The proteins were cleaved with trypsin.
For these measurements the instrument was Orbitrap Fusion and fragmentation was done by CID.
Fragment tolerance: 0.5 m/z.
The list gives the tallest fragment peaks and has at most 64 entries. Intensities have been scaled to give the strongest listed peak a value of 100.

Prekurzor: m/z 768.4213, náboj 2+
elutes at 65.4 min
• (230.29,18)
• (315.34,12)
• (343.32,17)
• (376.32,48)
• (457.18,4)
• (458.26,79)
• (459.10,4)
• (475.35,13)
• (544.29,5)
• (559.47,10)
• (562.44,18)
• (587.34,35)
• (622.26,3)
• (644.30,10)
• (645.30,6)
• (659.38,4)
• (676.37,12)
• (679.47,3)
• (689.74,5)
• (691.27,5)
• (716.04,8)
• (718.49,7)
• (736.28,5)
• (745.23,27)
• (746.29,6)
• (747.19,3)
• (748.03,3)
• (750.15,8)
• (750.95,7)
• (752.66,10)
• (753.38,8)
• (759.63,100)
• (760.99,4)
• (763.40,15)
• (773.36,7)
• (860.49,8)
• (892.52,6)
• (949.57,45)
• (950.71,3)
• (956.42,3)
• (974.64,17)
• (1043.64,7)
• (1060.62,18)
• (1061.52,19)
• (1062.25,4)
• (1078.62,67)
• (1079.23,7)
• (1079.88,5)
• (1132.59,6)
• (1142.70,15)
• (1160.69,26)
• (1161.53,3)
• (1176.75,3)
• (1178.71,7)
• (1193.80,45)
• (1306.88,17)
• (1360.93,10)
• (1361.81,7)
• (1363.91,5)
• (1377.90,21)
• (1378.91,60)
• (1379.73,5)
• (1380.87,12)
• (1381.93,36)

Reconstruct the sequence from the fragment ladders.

The 2+ precursor ion, m/z 768.4213, has neutral mass 1534.828 Da.

Series: y; read from: C-terminus; start: water plus a proton (19.018):
y1 376.32: +357.30 = K(+229.16)
y2 475.35: +99.03 = V
y3 562.44: +87.09 = S
y4 676.37: +113.93 = N
y5 763.40: +87.03 = S
y6 892.52: +129.12 = E
y7 949.57: +57.05 = G
y8 1078.62: +129.05 = E
y9 1193.80: +115.18 = D
What is left from the last y ion to MH+: 342.04 = L/I with the terminal +229.16

The b-ion series, read from the N-terminus, with a start of 1.007 (one proton):
b1 343.32: +342.31 = L/I with the terminal +229.16
b2 458.26: +114.94 = D
b3 587.34: +129.08 = E
b4 644.30: +56.96 = G
b5 773.36: +129.06 = E
b6 860.49: +87.13 = S
b7 974.64: +114.15 = N
b8 1061.52: +86.88 = S
b9 1160.69: +99.17 = V
From: last b ion; to: whole peptide (MH+ - H2O); difference: 357.13 = K(+229.16)

The peptide [TMT6plex]-IDEGESNSVK[TMT6plex] is the match, with a theoretical mass of 1534.824 Da. Telling L from I takes more than these masses.

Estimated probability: 99%
Fragment annotation: 315.34 a1 | 343.32 b1 | 376.32 y1 | 458.26 b2 | 459.10 b2 isotope | 475.35 y2 | 559.47 a3 | 562.44 y3 | 587.34 b3 | 644.30 b4 | 659.38 y4-17 | 676.37 y4 | 759.63 p-18^2+ | 763.40 y5 | 773.36 b5 | 860.49 b6 | 892.52 y6 | 949.57 y7 | 950.71 y7 isotope | 956.42 b7-18 | 974.64 b7 | 1043.64 b8-18 | 1060.62 y8-18 | 1061.52 b8 | 1078.62 y8 | 1132.59 a9 | 1142.70 b9-18 | 1160.69 b9 | 1161.53 b9 isotope | 1193.80 y9